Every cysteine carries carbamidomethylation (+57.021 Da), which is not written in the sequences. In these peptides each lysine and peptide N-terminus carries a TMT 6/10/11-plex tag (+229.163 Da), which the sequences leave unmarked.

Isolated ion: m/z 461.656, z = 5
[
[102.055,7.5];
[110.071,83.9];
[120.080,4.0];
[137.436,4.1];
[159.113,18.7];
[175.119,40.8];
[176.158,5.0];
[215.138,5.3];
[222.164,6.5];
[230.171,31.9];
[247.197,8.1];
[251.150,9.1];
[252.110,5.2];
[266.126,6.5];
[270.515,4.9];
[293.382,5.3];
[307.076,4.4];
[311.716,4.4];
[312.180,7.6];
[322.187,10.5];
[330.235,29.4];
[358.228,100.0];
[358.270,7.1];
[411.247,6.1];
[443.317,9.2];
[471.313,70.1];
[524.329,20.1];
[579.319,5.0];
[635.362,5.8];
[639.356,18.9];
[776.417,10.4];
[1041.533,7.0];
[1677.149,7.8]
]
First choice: QILESVNHIHQHDIVHR - very high
Calculated mass: 2303.2450 Da; Share of listed intensity explained: 81%; Specificity: one end was not made by the enzyme
Peaks accounted for: 358.228 [b1]; 110.071 [imm. H]; 471.313 [b2]; 175.119 [y1]; 230.171 [intact tag]; 330.235 [a1]; 524.329 [y4]; 639.356 [y5]; 776.417 [y6]; 443.317 [a2]; 251.150 [internal HI]; 312.180 [y2]; 102.055 [imm. E]; 1041.533 [y8]; 266.126 [internal HQ]; 411.247 [y3]; 252.110 [internal NH]

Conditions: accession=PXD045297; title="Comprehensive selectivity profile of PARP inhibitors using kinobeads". The biological source of the sample is Homo sapiens. Sample details: material: lysate mix of HEK293, K-562, HepG2 cells and placenta; method: kinobeads pull-down, TMT labelled. enzyme=trypsin.